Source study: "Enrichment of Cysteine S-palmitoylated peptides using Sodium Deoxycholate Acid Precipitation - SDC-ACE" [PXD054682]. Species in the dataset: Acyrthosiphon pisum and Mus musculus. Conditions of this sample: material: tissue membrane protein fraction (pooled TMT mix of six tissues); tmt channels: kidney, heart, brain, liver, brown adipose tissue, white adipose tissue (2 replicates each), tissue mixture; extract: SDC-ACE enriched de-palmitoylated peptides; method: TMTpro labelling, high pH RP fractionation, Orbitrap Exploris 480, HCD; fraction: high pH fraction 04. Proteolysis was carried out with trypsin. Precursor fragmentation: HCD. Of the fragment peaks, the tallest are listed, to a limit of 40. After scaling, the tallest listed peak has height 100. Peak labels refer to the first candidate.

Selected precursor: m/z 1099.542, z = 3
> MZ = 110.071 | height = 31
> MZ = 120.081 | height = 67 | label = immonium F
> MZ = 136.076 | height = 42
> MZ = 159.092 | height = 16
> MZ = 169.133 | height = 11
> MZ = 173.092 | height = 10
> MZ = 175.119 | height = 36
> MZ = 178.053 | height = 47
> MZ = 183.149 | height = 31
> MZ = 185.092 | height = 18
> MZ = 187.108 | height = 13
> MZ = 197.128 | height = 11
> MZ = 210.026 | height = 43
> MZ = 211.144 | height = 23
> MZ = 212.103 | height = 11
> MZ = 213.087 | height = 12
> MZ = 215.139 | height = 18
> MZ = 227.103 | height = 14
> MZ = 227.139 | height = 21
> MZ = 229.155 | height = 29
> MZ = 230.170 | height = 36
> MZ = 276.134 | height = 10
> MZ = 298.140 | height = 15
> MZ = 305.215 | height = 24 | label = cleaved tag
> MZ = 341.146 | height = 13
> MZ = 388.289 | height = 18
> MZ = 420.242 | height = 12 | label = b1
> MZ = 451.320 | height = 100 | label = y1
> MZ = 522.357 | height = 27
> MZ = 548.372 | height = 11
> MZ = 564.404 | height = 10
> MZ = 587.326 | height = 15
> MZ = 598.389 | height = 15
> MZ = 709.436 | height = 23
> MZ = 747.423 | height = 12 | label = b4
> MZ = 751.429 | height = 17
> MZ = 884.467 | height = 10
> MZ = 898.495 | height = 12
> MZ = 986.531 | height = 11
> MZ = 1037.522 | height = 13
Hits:
1. [TMTpro]-DVLDC[Carbamidomethyl]VVDEMDFSSMDLDDALRK[TMTpro], 60%
2. something else, 40%
Measured neutral mass: 3295.604 Da